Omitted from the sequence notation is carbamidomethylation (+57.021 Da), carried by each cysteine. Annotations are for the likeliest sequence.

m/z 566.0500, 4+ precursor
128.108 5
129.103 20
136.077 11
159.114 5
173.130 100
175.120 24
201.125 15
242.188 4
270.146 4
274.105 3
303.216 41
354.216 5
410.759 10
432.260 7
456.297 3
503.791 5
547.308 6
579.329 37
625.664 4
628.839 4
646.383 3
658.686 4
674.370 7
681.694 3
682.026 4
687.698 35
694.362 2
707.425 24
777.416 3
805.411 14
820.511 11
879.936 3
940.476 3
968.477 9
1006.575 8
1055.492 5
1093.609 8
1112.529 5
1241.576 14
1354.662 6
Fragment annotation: 136.077 is Y immonium; 173.130 is a2; 175.120 is y1; 201.125 is b2; 242.188 is int(LK); 270.146 is b3-H2O; 274.105 is int(SGE); 303.216 is y2; 354.216 is y5^2; 410.759 is y6^2; 432.260 is y3; 456.297 is int(SVLR); 503.791 is y8^2; 547.308 is y9^2; 579.329 is y4; 625.664 is y15^3; 628.839 is y10^2; 658.686 is y16^3; 687.698 is y17^3; 694.362 is y11^2; 707.425 is y5; 820.511 is y6; 1006.575 is y8; 1093.609 is y9
Candidate peptides: {"SLSVLRSMMYSGELKFEKR": "probable, 90%"}
Monoisotopic mass: 2260.1708 Da
Precursor error: +0.0 ppm
Protein: Inosine-5'-monophosphate dehydrogenase 1 (IMPDH1, P20839)
Species: Homo sapiens
Order taken from the database: S1-L2, L5-M8, G12-E13

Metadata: The sample derives from Homo sapiens. Peptides were generated by digestion with trypsin. These are HCD spectra.